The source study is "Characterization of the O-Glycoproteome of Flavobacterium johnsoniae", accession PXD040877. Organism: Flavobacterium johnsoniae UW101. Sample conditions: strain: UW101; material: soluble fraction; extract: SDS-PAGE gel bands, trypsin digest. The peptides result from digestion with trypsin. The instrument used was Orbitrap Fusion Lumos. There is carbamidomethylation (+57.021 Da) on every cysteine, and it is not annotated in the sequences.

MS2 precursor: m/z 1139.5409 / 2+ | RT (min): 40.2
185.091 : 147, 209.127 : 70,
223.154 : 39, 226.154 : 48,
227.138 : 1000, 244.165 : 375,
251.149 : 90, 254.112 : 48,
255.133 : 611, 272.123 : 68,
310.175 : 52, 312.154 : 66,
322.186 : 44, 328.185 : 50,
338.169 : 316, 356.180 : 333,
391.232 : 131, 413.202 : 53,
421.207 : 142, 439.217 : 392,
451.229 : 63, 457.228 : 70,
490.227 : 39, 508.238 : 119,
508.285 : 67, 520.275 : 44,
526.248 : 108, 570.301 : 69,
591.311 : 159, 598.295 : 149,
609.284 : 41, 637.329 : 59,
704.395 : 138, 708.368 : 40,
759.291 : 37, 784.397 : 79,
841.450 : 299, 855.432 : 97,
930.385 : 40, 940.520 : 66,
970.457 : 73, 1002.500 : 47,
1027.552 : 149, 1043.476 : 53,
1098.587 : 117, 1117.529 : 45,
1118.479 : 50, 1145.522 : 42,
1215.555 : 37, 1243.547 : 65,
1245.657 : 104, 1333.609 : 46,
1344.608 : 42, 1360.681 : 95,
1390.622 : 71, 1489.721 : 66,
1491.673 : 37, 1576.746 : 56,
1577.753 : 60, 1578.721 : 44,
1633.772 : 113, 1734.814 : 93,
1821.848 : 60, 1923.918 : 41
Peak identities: 244.165: y(2) | 391.232: y(3) | 520.275: y(4) | 591.311: y(5) | 704.395: y(6) | 841.450: y(7) | 940.520: y(8) | 1027.552: y(9) | 1098.587: y(10) | 1245.657: y(11) | 1360.681: y(12) | 1489.721: y(13) | 1576.746: y(14) | 1633.772: y(15) | 1734.814: y(16) | 1821.848: y(17) | 255.133: b(2) | 356.180: b(3) | 457.228: b(4) | 226.154: y(2)-H2O | 338.169: b(3)-H2O | 439.217: b(4)-H2O | 526.248: b(5)-H2O | 227.138: a(2) | 328.185: a(3) | 223.154: internal HL-CO | 251.149: internal HL | 322.186: internal HLA | 451.229: internal HLAE | 1577.753: y(14) iso1
Proposed peptide: [Delta:H(2)C(2)]-DLTTSTGSEDFASVHLAEFPK, very likely
Modifications: an acetaldehyde adduct on the N-terminus
Theoretical neutral mass: 2277.0801 Da
Precursor mass error: -5.6 ppm
Share of listed intensity explained: 71%
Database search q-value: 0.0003
Precursor neutral mass: 2277.067 Da